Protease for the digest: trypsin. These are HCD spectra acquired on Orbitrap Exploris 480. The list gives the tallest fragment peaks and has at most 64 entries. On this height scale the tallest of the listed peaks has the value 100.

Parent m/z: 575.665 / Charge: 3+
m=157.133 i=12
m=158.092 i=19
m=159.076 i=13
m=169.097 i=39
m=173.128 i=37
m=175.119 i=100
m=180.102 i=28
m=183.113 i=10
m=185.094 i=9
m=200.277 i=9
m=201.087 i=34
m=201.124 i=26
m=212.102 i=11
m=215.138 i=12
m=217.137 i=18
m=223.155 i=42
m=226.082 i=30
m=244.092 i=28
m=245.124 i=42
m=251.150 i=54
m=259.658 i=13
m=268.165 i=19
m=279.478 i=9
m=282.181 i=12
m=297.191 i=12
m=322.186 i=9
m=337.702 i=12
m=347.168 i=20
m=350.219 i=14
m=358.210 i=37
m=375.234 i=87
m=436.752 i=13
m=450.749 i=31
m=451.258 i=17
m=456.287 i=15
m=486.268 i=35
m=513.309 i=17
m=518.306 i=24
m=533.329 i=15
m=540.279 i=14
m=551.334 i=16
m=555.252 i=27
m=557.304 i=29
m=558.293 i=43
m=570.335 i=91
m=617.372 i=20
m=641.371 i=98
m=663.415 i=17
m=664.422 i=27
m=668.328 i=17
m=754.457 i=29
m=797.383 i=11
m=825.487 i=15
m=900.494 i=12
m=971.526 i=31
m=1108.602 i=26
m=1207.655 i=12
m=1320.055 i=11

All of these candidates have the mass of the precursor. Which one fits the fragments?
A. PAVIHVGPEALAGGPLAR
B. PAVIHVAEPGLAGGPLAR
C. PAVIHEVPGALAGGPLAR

Option A: PAVIHVGPEALAGGPLAR. The number of matched b and y ions is 18 for A, 14 for B and 15 for C.

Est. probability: 99%
Marked peaks: 158.092 y1-NH3 | 169.097 b2 | 175.119 y1 | 201.087 internal EA | 212.102 internal GGP | 223.155 internal IH-CO | 251.150 internal IH | 259.658 b5 2+ | 268.165 b3 | 282.181 internal PLA | 337.702 b7 2+ | 350.219 internal VIH | 450.749 b9 2+ | 456.287 y4 | 486.268 b10 2+ | 513.309 y5 | 518.306 b5 | 570.335 y6 | 617.372 b6 | 641.371 y7 | 754.457 y8 | 825.487 y9 | 900.494 b9 | 971.526 b10 | 1108.602 y12